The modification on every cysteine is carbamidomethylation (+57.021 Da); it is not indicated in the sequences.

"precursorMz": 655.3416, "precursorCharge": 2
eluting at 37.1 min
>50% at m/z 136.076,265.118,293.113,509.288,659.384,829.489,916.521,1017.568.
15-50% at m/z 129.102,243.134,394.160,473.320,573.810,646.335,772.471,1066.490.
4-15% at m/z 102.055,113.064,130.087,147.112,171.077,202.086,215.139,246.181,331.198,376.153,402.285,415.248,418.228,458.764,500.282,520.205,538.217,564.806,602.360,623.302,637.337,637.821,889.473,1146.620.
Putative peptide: YETSGIGEARVK (prob. 0.99)
Modifications: none
Elemental formula: C56H92N16O20
Monoisotopic mass: 1308.6674 Da
Precursor error: +1.0 ppm
Explained intensity: 88%
From protein: Syntaxin-binding protein 1 (STXBP1, P61764)
Position in protein: 266-277
Taxon: Homo sapiens
Interpreted peaks:
102.06 → imm E
129.10 → y1-H2O
130.09 → y1-NH3
136.08 → imm Y
147.11 → y1
246.18 → y2
265.12 → a2
293.11 → b2
376.15 → b3-H2O
394.16 → b3
402.29 → y3
415.25 → y8 2+
458.76 → y9 2+
473.32 → y4
500.28 → y10-H2O 2+
509.29 → y10 2+
520.21 → b5-H2O
538.22 → b5
564.81 → y11-H2O 2+
573.81 → y11 2+
602.36 → y5
646.34 → precursor-H2O 2+
659.38 → y6
772.47 → y7
829.49 → y8
916.52 → y9
1017.57 → y10
1146.62 → y11

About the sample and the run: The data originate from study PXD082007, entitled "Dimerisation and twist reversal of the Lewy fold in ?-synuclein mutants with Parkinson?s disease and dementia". The analysed material came from Homo sapiens. The proteins underwent trypsin digestion. Fragmentation was carried out by HCD.